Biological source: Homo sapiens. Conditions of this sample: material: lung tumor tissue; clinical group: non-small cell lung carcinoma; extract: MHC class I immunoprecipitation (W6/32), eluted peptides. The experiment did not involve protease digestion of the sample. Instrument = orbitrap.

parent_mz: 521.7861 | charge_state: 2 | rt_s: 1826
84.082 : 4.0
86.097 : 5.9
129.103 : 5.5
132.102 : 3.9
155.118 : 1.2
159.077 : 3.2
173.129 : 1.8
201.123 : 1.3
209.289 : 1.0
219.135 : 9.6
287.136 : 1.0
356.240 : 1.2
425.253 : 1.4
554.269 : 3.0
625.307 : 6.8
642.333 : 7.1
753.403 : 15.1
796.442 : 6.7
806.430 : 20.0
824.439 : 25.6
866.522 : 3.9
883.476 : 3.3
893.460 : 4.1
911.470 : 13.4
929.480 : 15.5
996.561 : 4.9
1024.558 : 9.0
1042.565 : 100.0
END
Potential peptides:
1) [Gln->pyro-Glu]-QSAQRAKASL, near certain
PTMs: cyclisation to pyroglutamate on the N-terminus | Formula: C43H75N15O15 | Organism: Homo sapiens | Stretches of unproven order: Q1-R5
Peak assignments: imm K-NH3 (84.082) | imm L/I (86.097) | y(1) (132.102) | y(2)-H2O (201.123) | y(2) (219.135) | int SAQ (287.136) | int RAK (356.240) | b(5) (554.269) | b(6) (625.307) | b(7) (753.403) | a(8) (796.442) | b(8)-H2O (806.430) | b(8) (824.439) | a(9) (883.476) | b(9)-H2O (893.460) | b(9) (911.470) | precursor (1042.565)